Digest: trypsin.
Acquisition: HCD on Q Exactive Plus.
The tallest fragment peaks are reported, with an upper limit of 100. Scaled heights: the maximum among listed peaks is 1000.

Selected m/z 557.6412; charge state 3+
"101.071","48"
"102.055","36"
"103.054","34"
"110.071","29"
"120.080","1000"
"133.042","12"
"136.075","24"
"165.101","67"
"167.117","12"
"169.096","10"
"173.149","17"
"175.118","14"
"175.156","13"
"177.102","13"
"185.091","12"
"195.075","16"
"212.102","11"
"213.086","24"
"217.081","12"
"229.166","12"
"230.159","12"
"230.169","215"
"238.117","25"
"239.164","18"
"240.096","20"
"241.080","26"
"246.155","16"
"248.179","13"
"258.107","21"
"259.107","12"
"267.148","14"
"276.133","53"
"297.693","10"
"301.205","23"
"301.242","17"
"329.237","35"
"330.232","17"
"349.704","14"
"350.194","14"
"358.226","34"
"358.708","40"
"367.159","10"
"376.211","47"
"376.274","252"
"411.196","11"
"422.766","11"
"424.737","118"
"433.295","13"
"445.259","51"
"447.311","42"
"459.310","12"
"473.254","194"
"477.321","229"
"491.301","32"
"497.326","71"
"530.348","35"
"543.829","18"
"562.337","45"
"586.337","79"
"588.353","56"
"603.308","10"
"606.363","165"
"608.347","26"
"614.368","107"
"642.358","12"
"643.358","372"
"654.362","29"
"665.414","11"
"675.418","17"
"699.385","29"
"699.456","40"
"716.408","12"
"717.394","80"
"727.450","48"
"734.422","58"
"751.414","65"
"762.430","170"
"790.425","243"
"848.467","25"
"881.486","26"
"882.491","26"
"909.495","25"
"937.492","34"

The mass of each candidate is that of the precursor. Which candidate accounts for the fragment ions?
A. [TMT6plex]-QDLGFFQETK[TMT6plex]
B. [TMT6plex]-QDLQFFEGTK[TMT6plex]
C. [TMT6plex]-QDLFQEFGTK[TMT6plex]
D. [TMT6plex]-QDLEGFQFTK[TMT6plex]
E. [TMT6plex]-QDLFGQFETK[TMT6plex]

The answer is A, [TMT6plex]-QDLGFFQETK[TMT6plex].

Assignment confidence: confident, 99%
Interpreted peaks: 101.07 (Imm-Q), 102.06 (Imm-E), 120.08 (Imm-F), 230.16 (y2-H2O++), 230.17 (intact tag), 239.16 (y2++), 240.10 (QE-H2O internal), 258.11 (QE internal), 276.13 (FQ internal), 330.23 (a1+), 358.23 (b1+), 358.71 (y4-H2O++), 376.27 (y1+), 445.26 (a2+), 459.31 (y2-H2O+), 473.25 (b2+), 477.32 (y2+), 586.34 (b3+), 588.35 (y3-H2O+), 606.36 (y3+), 643.36 (b4+), 716.41 (y4-H2O+), 717.39 (y4-NH3+), 734.42 (y4+), 762.43 (a5+), 790.43 (b5+), 881.49 (y5+), 882.49 (y5+ isotope), 909.50 (a6+), 937.49 (b6+)